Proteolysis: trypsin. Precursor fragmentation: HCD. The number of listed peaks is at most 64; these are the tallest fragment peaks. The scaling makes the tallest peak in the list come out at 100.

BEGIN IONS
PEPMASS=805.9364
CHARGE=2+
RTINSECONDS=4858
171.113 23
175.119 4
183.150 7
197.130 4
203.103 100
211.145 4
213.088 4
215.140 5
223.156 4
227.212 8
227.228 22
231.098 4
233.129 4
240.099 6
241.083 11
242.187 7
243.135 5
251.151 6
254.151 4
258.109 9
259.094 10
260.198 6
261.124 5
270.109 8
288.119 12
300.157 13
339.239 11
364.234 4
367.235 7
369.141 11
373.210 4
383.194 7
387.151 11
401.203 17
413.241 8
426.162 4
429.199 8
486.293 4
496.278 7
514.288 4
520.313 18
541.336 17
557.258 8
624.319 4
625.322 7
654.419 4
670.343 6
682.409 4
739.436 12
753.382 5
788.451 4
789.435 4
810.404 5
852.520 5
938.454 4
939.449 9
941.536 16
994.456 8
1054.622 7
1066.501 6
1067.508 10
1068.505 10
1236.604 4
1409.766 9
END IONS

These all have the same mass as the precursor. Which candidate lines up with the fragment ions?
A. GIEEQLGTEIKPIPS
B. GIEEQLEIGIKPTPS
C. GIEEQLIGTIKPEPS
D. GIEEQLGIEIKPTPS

A
Match counts for b and y ions: 11 for A, 9 for B, 8 for C and 9 for D.

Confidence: secure, 99%
Fragment matches: 203.103 [y2] | 171.113 [b2] | 541.336 [y5] | 401.203 [a4] | 941.536 [y9] | 300.157 [b3] | 288.119 [int(GTE)] | 369.141 [int(EEQ-18)] | 387.151 [int(EEQ)] | 339.239 [int(IKP)] | 939.449 [b9-18] | 429.199 [b4] | 413.241 [y4] | 557.258 [b5] | 270.109 [int(GTE-18)] | 1054.622 [y10] | 670.343 [b6] | 810.404 [b8-18] | 654.419 [y6]